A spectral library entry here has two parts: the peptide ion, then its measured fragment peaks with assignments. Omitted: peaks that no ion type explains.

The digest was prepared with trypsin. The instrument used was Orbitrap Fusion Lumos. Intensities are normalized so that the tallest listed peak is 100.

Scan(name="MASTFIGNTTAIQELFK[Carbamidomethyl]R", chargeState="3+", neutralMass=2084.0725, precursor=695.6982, mz_array=np.array([175.091, 175.120, 203.086, 216.099, 221.130, 231.115, 233.166, 242.151, 249.125, 261.161, 272.108, 273.122, 285.159, 290.119, 318.147, 336.158, 343.209, 360.238, 373.156, 507.307, 531.308, 620.391, 708.893, 709.370, 731.428, 749.434, 765.924, 859.478, 860.468, 877.491, 973.537, 990.571, 1044.586, 1061.610, 1145.618, 1162.657, 1263.706, 1360.716, 1377.750, 1416.756, 1417.745, 1434.773, 1547.842, 1694.927]), intensity_array=np.array([26, 12, 16, 3, 7, 3, 11, 3, 6, 4, 5, 5, 2, 5, 15, 5, 9, 6, 6, 18, 3, 21, 2, 4, 3, 38, 2, 5, 17, 77, 4, 70, 4, 62, 3, 47, 31, 3, 18, 4, 16, 100, 23, 6]), annotation=["a2", "y1", "b2", "int. NT", "int. TF-CO", "int. TF-H2O", "int. FI-CO", "int. IQ", "int. TF", "int. FI", "b3-H2O", "int. GNT", "int. IGN", "b3", "int. STF-H2O", "int. STF", "y2-NH3", "y2", "b4-H2O", "y3", "y8^2", "y4", "y12-H2O^2", "y12-NH3^2", "y5-H2O", "y5", "y13-NH3^2", "y6-H2O", "y6-NH3", "y6", "y7-NH3", "y7", "y8-NH3", "y8", "y9-NH3", "y9", "y10", "y11-NH3", "y11", "y12-H2O", "y12-NH3", "y12", "y13", "y14"])
Probability correct: 90%

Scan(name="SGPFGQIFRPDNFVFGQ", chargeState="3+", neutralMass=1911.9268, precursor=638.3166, mz_array=np.array([187.071, 204.097, 242.113, 302.149, 327.129, 351.166, 361.186, 371.176, 428.192, 430.208, 446.201, 474.199, 556.251, 632.318, 687.347, 834.411, 876.432, 990.508, 1174.591, 1202.600, 1316.624, 1321.658, 1435.701, 1463.697, 1562.767]), intensity_array=np.array([77, 100, 20, 9, 20, 27, 18, 26, 10, 15, 24, 15, 10, 10, 11, 15, 24, 94, 14, 13, 86, 12, 37, 92, 10]), annotation=["y2-NH3", "y2", "b3", "int. GPF", "int. PDN", "y3", "int. NFV", "b4-H2O", "b5-H2O", "int. PFGQ", "b5", "int. PDNF", "b6-H2O", "p-H2O^3", "b7", "b8", "y15-NH3^2", "b9", "a11", "b11", "b12", "y11-H2O", "a13", "b13", "b14"])
Probability correct: 99%